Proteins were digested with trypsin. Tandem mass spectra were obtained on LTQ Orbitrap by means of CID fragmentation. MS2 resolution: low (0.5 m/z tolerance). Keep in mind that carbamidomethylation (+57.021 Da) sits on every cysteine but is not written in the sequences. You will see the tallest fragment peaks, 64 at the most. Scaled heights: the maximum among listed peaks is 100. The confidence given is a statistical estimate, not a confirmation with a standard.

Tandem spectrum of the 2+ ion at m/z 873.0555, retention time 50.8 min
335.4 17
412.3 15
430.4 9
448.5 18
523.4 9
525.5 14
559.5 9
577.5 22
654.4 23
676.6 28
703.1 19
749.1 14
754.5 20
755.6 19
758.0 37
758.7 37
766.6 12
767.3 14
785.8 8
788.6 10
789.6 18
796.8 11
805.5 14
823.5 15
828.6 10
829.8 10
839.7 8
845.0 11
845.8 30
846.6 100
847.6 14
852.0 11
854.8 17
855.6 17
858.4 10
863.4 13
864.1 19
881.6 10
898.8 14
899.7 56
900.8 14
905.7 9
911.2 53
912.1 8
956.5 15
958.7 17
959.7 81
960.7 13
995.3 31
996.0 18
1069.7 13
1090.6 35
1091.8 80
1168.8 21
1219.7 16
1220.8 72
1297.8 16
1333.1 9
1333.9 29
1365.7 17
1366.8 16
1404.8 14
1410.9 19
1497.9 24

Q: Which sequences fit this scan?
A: {"VLQALEK[Label:2H(4)]IGIVEISPK[Label:2H(4)]": "confident, 99%"}

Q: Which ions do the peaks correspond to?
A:
  846.6 y8
  959.7 y9
  1091.8 y10
  1220.8 y11
  899.7 b8
  1333.9 y12
  676.6 y6
  1497.9 b14
  654.4 b6
  577.5 y5
  1168.8 b11
  703.1 y13++
  864.1 precursor-H2O++
  1410.9 b13
  448.5 y4
  789.6 y7
  335.4 y3
  1297.8 b12
  956.5 b9
  412.3 b4
  1404.8 y13
  900.8 b8 13C
  525.5 b5
  767.3 y14++
  847.6 y8 13C
  1069.7 b10
  960.7 y9 13C
  828.6 y8-H2O
  881.6 b8-H2O
  559.5 y5-H2O
  430.4 y4-H2O